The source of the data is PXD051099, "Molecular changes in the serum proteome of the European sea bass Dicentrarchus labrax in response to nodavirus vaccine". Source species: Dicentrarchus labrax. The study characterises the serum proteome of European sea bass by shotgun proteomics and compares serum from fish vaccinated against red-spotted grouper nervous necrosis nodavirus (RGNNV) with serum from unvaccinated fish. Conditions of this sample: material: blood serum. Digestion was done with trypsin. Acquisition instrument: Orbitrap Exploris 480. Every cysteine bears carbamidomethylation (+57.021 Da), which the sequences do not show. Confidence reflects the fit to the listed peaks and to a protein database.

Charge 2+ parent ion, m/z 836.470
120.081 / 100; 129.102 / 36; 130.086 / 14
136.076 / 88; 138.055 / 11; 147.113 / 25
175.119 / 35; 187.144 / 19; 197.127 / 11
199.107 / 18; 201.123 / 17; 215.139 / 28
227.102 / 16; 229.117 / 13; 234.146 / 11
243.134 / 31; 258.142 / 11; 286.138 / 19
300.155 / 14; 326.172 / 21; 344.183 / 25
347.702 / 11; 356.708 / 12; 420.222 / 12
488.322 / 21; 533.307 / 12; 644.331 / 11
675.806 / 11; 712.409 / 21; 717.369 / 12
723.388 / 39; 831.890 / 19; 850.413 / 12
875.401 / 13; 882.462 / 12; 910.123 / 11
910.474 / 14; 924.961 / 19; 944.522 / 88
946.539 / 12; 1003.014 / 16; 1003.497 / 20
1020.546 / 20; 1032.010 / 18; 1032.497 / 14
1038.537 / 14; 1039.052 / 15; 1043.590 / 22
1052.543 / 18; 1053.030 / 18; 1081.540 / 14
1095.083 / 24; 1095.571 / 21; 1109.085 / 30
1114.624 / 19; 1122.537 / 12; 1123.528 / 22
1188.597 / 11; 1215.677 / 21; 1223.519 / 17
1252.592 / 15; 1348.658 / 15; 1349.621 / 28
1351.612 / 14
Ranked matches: {"LETLTAVPNSLLWSK": "99%"}
Modified residues: none
Chemical formula: C77H126N18O23
Calculated monoisotopic mass: 1670.9243 Da
Matched intensity: 27%
Backbone bonds with an ion: 10 of 14
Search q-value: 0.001
From protein: Potassium channel tetramerisation domain containing 12.2 (A0A8C4IH18)
Species: Dicentrarchus labrax
Precursor neutral mass: 1670.925 Da
Stretches of unproven order: L1-E2, P8-L11
Fragment ions:
120.081 / 100 (none); 129.102 / 36 (y1-18); 130.086 / 14 (y1-17)
136.076 / 88 (none); 138.055 / 11 (none); 147.113 / 25 (y1)
175.119 / 35 (none); 187.144 / 19 (none); 197.127 / 11 (none)
199.107 / 18 (none); 201.123 / 17 (none); 215.139 / 28 (a2)
227.102 / 16 (none); 229.117 / 13 (none); 234.146 / 11 (y2)
243.134 / 31 (b2); 258.142 / 11 (none); 286.138 / 19 (none)
300.155 / 14 (none); 326.172 / 21 (b3-18); 344.183 / 25 (b3)
347.702 / 11 (none); 356.708 / 12 (none); 420.222 / 12 (y3)
488.322 / 21 (none); 533.307 / 12 (y4); 644.331 / 11 (none)
675.806 / 11 (none); 712.409 / 21 (none); 717.369 / 12 (none)
723.388 / 39 (none); 831.890 / 19 (none); 850.413 / 12 (none)
875.401 / 13 (none); 882.462 / 12 (none); 910.123 / 11 (none)
910.474 / 14 (none); 924.961 / 19 (none); 944.522 / 88 (y8)
946.539 / 12 (none); 1003.014 / 16 (none); 1003.497 / 20 (none)
1020.546 / 20 (none); 1032.010 / 18 (none); 1032.497 / 14 (none)
1038.537 / 14 (none); 1039.052 / 15 (none); 1043.590 / 22 (y9)
1052.543 / 18 (none); 1053.030 / 18 (none); 1081.540 / 14 (none)
1095.083 / 24 (none); 1095.571 / 21 (none); 1109.085 / 30 (none)
1114.624 / 19 (y10); 1122.537 / 12 (none); 1123.528 / 22 (none)
1188.597 / 11 (none); 1215.677 / 21 (y11); 1223.519 / 17 (none)
1252.592 / 15 (none); 1348.658 / 15 (none); 1349.621 / 28 (none)
1351.612 / 14 (none)